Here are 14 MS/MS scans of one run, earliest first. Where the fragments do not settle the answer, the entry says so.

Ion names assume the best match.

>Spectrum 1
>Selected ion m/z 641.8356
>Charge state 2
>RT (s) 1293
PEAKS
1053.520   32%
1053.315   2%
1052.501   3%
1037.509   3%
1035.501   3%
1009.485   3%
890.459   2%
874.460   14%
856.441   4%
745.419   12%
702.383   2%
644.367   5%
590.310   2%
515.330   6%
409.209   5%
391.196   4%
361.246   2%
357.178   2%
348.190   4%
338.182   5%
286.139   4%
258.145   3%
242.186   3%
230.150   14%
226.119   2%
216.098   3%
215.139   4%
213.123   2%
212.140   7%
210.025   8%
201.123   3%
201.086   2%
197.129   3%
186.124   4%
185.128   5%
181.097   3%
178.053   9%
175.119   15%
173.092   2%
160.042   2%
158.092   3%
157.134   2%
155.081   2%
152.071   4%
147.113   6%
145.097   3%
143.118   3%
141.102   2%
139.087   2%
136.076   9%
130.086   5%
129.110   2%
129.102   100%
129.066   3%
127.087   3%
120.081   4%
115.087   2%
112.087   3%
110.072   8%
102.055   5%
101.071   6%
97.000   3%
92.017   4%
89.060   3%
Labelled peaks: y8 1053.520, y1 175.119, b2 230.150, imm. Y 136.076, b2-H2O 212.140, imm. E 102.055, y1-NH3 158.092, imm. R-NH3 112.087, y8-H2O 1035.501, y7 890.459, b2-NH3 213.123
Top candidate: TKYE(+57.02)TEVSLR
Chance of being right: 20%
Alternative assignments: TKYETE(+57.02)VSLR (20%)
The fragments leave the site open.

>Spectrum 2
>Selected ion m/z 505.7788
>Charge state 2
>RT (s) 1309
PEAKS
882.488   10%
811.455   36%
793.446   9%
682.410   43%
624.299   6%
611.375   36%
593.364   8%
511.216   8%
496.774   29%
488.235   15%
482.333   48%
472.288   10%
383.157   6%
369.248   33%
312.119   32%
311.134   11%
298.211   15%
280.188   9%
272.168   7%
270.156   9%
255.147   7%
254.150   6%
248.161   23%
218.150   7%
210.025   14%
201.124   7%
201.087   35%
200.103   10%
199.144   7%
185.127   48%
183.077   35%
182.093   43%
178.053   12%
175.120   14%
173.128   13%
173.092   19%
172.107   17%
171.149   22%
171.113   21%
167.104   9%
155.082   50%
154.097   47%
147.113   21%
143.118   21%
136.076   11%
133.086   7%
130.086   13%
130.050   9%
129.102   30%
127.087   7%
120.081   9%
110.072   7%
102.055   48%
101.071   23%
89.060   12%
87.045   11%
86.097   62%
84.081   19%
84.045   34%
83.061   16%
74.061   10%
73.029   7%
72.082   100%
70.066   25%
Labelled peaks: imm. L/I 86.097, y1 185.127, imm. E 102.055, y4 482.333, b2-H2O 182.093, y6 682.410, y7 811.455, y5 611.375, int(AE) 201.087, b2-NH3 183.077, imm. E-H2O 84.045, y3 369.248, b3-NH3 312.119, precursor-H2O²⁺ 496.774, a1 101.071, int(AE-CO) 173.092, a2 172.107, y2 298.211, b3-H2O 311.134, y8 882.488, b2 200.103, y7-H2O 793.446, y5-H2O 593.364, b5-H2O 511.216, b4-NH3 383.157, b6-H2O 624.299
Top candidate: QAEAELALR(+10.01)
Chance of being right: 99%
Modifications: a heavy SILAC label on R9; Molecular formula: C36[13C]6H73N9[15N]4O15; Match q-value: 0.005; Order taken from the database: none

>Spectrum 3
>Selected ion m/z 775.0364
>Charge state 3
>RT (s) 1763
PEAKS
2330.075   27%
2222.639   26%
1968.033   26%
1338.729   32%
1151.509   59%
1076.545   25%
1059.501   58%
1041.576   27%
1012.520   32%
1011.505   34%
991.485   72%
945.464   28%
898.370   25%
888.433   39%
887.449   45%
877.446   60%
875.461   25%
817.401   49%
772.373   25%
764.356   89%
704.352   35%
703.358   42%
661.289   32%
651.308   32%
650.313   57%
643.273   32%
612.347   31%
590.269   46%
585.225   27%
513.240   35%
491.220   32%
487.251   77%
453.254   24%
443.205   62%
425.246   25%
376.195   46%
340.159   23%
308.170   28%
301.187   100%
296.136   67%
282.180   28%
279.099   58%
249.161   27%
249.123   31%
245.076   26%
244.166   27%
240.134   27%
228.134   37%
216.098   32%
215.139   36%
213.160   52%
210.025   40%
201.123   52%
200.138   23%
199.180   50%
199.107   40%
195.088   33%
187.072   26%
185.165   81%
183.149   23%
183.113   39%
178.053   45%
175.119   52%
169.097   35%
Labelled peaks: y3 301.187, y7 764.356, y5 487.251, y9 991.485, b2 296.136, b3 443.205, y8 877.446, y10 1151.509, b9 1059.501, y6 650.313, b6 817.401, b4 590.269, b5 703.358, b7 888.433, b8 945.464, y2 244.166
Top candidate: TH(+57.02)FFLNAGNLC(+57.02)NLNYGEGPK
Chance of being right: 60%
Alternative assignments: (+57.02)-THFFLNAGNLC(+57.02)NLNYGEGPK (10%)
The fragments leave the site open.

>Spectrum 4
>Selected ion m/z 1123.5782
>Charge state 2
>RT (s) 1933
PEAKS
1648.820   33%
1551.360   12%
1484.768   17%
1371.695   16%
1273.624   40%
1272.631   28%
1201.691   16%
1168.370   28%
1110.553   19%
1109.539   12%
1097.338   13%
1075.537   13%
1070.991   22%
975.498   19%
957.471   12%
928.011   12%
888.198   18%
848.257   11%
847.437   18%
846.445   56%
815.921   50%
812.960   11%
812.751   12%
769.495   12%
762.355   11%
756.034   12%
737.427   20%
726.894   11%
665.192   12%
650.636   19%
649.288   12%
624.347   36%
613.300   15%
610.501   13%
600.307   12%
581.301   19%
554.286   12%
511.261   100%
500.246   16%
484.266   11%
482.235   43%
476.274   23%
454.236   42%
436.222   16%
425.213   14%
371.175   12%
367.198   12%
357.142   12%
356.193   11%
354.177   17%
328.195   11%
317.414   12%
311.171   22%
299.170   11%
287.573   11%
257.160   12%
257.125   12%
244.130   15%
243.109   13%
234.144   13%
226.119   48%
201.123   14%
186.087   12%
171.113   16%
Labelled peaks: y5 511.261, y14-NH3²⁺ 815.921, b3-H2O 226.119, b7-H2O 482.235, y4 454.236, y11 isotope 1273.624, y6 624.347, y11 1272.631, y7 737.427, b8-H2O 581.301, y13 1484.768, b5-H2O 354.177, y4-H2O 436.222, b7 500.246, y12 1371.695, b3 244.130, int(AGGA) 257.125, y10 1109.539, int(GPSD) 357.142, int(AGG) 186.087
Top candidate: GSVAGGAVYLVYDQELLGPSDK(+8.01)
Chance of being right: 90%
Modifications: a heavy SILAC label on K22; Molecular formula: C94[13C]6H156N22[15N]2O34; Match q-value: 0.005; Order taken from the database: G1-V3, A4-A7, V8-Y9, D13-E15, P19-K22

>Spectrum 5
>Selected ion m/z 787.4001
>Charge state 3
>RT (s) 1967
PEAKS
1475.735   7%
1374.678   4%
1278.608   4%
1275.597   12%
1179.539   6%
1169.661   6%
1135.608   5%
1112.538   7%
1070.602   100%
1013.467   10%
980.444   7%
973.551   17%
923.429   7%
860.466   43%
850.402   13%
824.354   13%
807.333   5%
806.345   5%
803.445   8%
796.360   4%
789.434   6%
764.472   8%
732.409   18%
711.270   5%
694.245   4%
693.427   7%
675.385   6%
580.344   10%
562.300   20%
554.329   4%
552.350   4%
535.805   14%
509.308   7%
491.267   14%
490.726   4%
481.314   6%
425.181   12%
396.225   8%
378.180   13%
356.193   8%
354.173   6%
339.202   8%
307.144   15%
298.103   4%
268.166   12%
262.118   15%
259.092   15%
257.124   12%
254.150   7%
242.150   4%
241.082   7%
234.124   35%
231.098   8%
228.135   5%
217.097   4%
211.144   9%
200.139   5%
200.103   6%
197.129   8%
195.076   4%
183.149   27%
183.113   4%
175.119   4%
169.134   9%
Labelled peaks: b2 259.092, y6 850.402, y9 1275.597, y7 1013.467, a2 231.098, y11 1475.735, y8 1112.538, b2-H2O 241.082, y10 1374.678, y1 175.119
Top candidate: EEIFGPVLTVYVYPDD(+57.02)KYR
Chance of being right: 15%
Alternative assignments: EEIFGPVLTVYVYPD(+57.02)DKYR (15%); EEIFGPVLTVYVYPDDK(+57.02)YR (5%)
The fragments leave the site open.

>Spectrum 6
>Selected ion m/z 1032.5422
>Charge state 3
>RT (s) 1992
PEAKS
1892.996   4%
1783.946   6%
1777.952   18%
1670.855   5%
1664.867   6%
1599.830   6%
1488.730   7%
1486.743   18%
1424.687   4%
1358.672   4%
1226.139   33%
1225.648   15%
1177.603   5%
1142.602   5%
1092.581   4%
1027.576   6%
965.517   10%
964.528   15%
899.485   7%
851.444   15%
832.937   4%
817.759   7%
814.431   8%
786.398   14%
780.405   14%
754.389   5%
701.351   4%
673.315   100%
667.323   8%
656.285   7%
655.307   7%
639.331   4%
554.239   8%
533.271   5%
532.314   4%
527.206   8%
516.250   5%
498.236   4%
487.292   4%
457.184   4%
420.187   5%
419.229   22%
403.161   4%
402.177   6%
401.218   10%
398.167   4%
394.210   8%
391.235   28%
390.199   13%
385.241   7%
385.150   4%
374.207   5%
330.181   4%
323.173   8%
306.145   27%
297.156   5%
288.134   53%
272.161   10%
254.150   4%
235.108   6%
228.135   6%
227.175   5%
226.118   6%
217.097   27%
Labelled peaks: y6 673.315, b3-H2O 288.134, a4 391.235, b3 306.145, b2-H2O 217.097, b4 419.229, y14 1486.743, y23²⁺ 1225.648, y7 786.398, y3 390.199, b4-H2O 401.218, int(SAI) 272.161, int(PPQA) 394.210, int(PPQAC(+57.02)I) 667.323, int(PPQ) 323.173, int(PPQAC(+57.02)) 554.239, y8 899.485, y6-H2O 655.307, y6-NH3 656.285, int(IN) 228.135, y9 1027.576, int(PQ) 226.118, y17 1783.946, y15 1599.830, b2 235.108, y16 1670.855, int(II) 227.175, int(PQA) 297.156, y10 1142.602, y12 1358.672, int(PADN) 398.167, int(SAI-H2O) 254.150, int(PQAC(+57.02)) 457.184, b5 532.314
Top candidate: FSAIINPPQAC(+57.02)ILAIGASEDKLIPADNEK
Chance of being right: 99%
Modifications: carbamidomethylation on C11; Molecular formula: C137H223N35O44S; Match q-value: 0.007; Order taken from the database: F1-S2, P7-I12, G16-A17, S18-E19, P24-D26, N27-K29

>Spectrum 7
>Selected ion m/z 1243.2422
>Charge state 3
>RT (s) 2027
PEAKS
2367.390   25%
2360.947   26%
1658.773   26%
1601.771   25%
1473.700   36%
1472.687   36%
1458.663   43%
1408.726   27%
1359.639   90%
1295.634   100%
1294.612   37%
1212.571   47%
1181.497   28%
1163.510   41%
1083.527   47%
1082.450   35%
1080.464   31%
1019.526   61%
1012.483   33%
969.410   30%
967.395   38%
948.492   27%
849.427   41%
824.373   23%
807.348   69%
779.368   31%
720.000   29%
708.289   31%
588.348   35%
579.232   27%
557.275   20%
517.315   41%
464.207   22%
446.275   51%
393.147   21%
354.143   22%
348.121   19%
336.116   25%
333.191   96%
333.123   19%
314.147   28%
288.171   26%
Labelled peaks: y11-CH4SO 1295.634, y2 333.191, y11 1359.639, b7 807.348, y9-CH4SO 1019.526, y3 446.275, y10 1212.571, y9 1083.527, b10-H2O 1163.510, y4 517.315, y7 849.427, b8 967.395, b11 1294.612, y5 588.348, y8 1012.483, b6 708.289, b9 1080.464, b10 1181.497, int(ANQ) 314.147, y8-CH4SO 948.492, b5 579.232, y12-CH4SO 1408.726, b3 336.116, b4 464.207, int(NM(+15.99)A) 333.123
Top candidate: YN(+0.98)GKDEVC(+57.02)LTLYGDGAANQGQIFEAYNM(+15.99)AALWK
Chance of being right: 95%
Modifications: deamidation on N2, carbamidomethylation on C8 and oxidation on M28; Molecular formula: C165H243N41O54S2; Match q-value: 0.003; Order taken from the database: Y1-G3, Y12-I22, N27-M28, W32-K33

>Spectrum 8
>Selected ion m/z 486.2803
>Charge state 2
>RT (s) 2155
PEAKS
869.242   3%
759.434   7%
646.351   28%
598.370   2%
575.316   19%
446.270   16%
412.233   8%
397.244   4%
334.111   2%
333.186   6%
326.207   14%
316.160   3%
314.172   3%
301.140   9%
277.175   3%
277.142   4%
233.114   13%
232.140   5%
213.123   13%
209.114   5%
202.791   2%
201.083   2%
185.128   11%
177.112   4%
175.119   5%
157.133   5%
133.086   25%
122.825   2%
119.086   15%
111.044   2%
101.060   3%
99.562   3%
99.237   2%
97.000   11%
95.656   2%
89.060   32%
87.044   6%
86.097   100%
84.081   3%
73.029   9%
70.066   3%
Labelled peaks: imm. L/I 86.097, y6 646.351, y5 575.316, y4 446.270, b3 326.207, b2 213.123, a2 185.128, y7 759.434, y3 333.186, y1 175.119, y2 232.140, b4 397.244, y3-NH3 316.160, int(LAE) 314.172
Top candidate: (+27.99)-AILAELTGR
Chance of being right: 85%
Modifications: formylation on the N-terminus; Molecular formula: C42H74N12O14; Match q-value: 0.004; Order taken from the database: A1-I2

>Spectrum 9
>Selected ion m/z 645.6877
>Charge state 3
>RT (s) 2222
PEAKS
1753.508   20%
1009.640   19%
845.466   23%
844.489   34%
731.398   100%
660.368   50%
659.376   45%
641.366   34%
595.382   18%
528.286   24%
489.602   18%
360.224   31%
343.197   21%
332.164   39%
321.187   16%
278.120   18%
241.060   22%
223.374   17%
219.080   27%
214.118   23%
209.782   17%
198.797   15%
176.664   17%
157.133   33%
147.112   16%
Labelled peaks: y7 731.398, y6 660.368, b6 659.376, b3 332.164, b6-H2O 641.366, y8 844.489, y3 360.224, b2 219.080, b5-H2O 528.286, int(NV) 214.118, y3-NH3 343.197, b6-CH4SO 595.382, y1 147.112
Top candidate: M(+15.99)ALLTLLC(+57.02)SALASNVNVK as its M+1 isotope
Chance of being right: 90%
Modifications: oxidation on M1 and carbamidomethylation on C8; Molecular formula: C83H148N22O26S2; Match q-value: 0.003; Order taken from the database: M1-A2, L4-L6, L7-A10, S13-V15, N16-V17

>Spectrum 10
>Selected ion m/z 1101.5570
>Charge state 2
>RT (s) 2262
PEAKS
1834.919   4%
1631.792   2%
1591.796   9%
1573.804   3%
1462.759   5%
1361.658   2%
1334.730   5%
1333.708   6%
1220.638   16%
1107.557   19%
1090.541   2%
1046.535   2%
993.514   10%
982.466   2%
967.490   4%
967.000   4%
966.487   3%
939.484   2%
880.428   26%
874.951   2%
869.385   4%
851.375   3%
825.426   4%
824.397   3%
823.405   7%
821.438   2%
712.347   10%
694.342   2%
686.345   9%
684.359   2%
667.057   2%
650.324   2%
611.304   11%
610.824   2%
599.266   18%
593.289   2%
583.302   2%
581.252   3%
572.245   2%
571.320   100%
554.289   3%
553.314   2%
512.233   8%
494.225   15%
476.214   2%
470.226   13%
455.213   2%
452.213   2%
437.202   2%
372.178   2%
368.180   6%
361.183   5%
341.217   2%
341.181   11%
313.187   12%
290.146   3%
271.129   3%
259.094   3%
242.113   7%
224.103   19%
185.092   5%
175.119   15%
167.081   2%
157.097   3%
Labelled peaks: y5 571.320, y8 880.428, int(PSG-H2O) 224.103, y10 1107.557, int(PSGVEE) 599.266, y11 1220.638, y1 175.119, b5-H2O 494.225, int(PSGVE) 470.226, b6 611.304, int(PSGV) 341.181, y9 993.514, y14 1591.796, y6 686.345, b5 512.233, y7 823.405, int(PSG) 242.113, y12 1333.708, b3 368.180, y13 1462.759, y3 361.183, int(PS) 185.092, y17 1834.919, b8 869.385, y2 290.146, b2 271.129, int(GV) 157.097, y14-H2O 1573.804, y18²⁺ 966.487, y10²⁺ 554.289, b8-H2O 851.375, int(EE) 259.094, b4-H2O 437.202, y5-H2O 553.314, b6-H2O 593.289, int(PS-H2O) 167.081, int(LLN) 341.217, b9 982.466, y10-NH3 1090.541, y11²⁺ 610.824, int(EEL) 372.178, b4 455.213, b15 1631.792
Top candidate: (+27.99)-ELPSGVEELLNLGHDPLADR
Chance of being right: 85%
Modifications: formylation on the N-terminus; Molecular formula: C95H152N26O34; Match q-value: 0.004; Order taken from the database: E1-L2, P16-L17

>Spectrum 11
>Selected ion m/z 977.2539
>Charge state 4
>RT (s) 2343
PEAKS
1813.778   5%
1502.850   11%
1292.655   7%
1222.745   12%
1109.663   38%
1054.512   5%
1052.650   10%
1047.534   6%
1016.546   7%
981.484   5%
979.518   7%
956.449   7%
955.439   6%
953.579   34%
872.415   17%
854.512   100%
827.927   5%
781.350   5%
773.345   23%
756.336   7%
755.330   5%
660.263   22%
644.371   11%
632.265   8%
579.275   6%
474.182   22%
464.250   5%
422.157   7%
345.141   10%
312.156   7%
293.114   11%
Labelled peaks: y8 854.512, y11 1109.663, y9 953.579, b6 773.345, b5 660.263, b4 474.182, b7 872.415, y12 1222.745, y6 644.371, int(YE) 293.114, b3 345.141, y10 1052.650, a5 632.265, int(VPD) 312.156, int(YEE) 422.157, b8-H2O isotope 956.449, b8-H2O 955.439, b9-H2O 1054.512, b6-H2O 755.330
Top candidate: (+57.02)-TGEEWLVTVQDTEAHVPDVYEEVLGVVPITTLGPR
Chance of being right: 30%
Alternative assignments: TGE(+57.02)EWLVTVQDTEAHVPDVYEEVLGVVPITTLGPR (5%)
The fragments leave the site open.

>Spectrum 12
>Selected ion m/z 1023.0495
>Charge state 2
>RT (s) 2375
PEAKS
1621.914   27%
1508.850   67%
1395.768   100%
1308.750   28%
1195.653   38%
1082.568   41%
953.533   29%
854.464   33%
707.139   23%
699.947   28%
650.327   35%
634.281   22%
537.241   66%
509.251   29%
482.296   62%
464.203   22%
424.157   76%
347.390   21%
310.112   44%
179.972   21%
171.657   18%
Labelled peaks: y13 1395.768, b4 424.157, y14 1508.850, b5 537.241, y4 482.296, b3 310.112, y10 1082.568, y11 1195.653, b6 650.327, y8 854.464, y9 953.533, y12 1308.750, y15 1621.914
Top candidate: DGHNLISLLEVLSGDSLPR(+10.01)
Chance of being right: 99%
Modifications: a heavy SILAC label on R19; Molecular formula: C82[13C]6H147N21[15N]4O30; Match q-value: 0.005; Order taken from the database: D1-H3, L12-D15, S16-R19

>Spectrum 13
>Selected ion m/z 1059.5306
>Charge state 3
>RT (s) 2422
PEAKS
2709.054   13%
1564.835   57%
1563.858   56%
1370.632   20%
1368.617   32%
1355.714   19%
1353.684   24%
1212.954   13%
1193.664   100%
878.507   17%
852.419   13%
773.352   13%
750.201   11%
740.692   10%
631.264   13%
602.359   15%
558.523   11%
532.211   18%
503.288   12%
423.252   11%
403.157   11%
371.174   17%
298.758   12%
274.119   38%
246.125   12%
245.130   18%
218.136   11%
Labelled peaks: y10 1193.664, y13 1563.858, b2 274.119, b13 1368.617, y11 1353.684, b4 532.211, int(PF) 245.130, y7 878.507, int(PLC(+57.02)) 371.174, y5 602.359, b5 631.264, y4 503.288, a2 246.125, b3 403.157
Top candidate: SWEEVLAASHSGNPFPLC(+57.02)PFAYLVQSLR as its M+1 isotope
Chance of being right: 90%
Modifications: carbamidomethylation on C18; Molecular formula: C146H215N37O41S; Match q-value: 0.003; Order taken from the database: S1-W2, L6-N13, P14-F15, P16-L17, P19-A21, Y22-L23, Q25-R28

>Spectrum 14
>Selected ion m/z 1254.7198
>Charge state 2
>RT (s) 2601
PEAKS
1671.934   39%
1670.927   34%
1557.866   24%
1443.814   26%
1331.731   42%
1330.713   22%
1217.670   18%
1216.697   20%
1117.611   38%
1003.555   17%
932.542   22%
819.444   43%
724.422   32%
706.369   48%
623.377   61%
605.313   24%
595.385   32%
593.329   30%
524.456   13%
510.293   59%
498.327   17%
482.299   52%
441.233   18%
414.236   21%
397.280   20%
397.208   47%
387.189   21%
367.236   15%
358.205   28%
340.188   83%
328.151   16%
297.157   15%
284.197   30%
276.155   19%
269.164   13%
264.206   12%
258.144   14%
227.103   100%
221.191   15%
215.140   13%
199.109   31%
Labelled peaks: int(PEL) 340.188, int(PELGLI) 623.377, int(PELGL) 510.293, y6 706.369, int(PELG) 397.208, y7 819.444, y15 isotope 1671.934, y10 1117.611, y15 1670.927, b7 724.422, b6-H2O 593.329, a3 284.197, y13 1443.814, y14 1557.866, y5 605.313, y12 1330.713, y8 932.542, y3-H2O 387.189, int(LGLI) 397.280, y11 1216.697, y2 276.155, b4 441.233, y9 1003.555, int(TPE) 328.151, y2-H2O 258.144, b2 215.140
Top candidate: LTPELGLILNLNVNALLTSLEEK as its M+1 isotope
Chance of being right: 99%
Modifications: none; Molecular formula: C113H195N27O36; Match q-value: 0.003; Order taken from the database: L1-T2, P3-E4, L5-L7, S19-E21, E22-K23

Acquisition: Species sampled: Mus musculus. Mitochondria isolated, digitonin-solubilised, blue native PAGE, 48 gel slices, in-gel trypsin digestion, LC-MS/MS on Q Exactive, MaxQuant iBAQ. The protease here was trypsin. Note that the data were acquired on Q Exactive with HCD fragmentation.